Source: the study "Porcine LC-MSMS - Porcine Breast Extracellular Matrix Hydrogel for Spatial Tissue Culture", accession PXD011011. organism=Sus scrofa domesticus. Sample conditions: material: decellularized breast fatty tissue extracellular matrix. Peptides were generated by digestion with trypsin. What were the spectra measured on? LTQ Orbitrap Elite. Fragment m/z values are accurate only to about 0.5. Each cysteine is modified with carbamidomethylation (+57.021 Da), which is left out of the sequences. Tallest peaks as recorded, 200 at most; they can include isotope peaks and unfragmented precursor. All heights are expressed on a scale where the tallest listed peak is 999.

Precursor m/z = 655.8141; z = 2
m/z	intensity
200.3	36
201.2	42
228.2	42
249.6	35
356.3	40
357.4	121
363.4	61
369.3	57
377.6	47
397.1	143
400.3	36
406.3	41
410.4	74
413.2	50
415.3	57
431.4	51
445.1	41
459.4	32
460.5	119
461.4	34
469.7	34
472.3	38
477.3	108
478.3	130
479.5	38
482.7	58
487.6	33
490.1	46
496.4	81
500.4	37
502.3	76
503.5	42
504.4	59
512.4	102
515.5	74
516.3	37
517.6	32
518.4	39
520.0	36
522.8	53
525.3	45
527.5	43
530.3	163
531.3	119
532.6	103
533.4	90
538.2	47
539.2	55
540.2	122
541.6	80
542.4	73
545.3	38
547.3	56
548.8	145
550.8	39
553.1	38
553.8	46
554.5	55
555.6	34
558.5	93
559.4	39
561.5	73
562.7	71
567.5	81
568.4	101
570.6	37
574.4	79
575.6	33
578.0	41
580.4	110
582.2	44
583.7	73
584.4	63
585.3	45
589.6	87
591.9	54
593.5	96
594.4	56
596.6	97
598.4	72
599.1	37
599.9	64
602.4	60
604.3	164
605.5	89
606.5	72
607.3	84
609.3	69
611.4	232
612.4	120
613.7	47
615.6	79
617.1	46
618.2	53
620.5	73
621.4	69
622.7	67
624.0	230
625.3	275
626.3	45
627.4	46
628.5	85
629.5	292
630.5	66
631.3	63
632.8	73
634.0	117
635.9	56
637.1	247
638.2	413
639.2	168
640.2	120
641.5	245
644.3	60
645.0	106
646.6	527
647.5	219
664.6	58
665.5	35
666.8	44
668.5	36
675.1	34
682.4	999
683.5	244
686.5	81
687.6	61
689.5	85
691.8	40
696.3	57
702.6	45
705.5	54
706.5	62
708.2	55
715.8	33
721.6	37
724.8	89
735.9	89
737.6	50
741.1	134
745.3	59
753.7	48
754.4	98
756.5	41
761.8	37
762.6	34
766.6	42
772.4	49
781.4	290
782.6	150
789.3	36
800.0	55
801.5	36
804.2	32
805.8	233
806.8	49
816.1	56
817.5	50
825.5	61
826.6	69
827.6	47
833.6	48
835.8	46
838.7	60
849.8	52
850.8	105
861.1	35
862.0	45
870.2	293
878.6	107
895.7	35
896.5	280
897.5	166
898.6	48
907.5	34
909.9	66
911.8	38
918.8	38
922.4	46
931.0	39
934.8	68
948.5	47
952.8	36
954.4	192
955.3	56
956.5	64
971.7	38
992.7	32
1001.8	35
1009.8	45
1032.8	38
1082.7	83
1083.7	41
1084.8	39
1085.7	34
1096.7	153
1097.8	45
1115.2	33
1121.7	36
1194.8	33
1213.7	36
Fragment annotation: 363.4 -> y3; 415.3 -> b4; 478.3 -> y4; 479.5 -> y4+i; 502.3 -> a5; 512.4 -> b5-H2O; 530.3 -> b5; 548.8 -> y10^2; 611.4 -> b6-H2O; 612.4 -> b6-H2O+i; 625.3 -> y5; 626.3 -> y5+i; 629.5 -> b6; 630.5 -> b6+i; 646.6 -> precursor-H2O^2; 682.4 -> y6; 683.5 -> y6+i; 686.5 -> b7; 781.4 -> y7; 782.6 -> y7+i; 833.6 -> b8; 896.5 -> y8; 897.5 -> y8+i; 948.5 -> b9; 1096.7 -> y10; 1097.8 -> y10+i
Call: VDSLDVGFDTSR - confident, 99%
Elemental formula: C55H87N15O22
Precursor mass error: -1.0 ppm
Intensity explained: 29%
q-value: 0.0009
Precursor neutral mass: 1309.614 Da
Peptide ends: one end was not made by the enzyme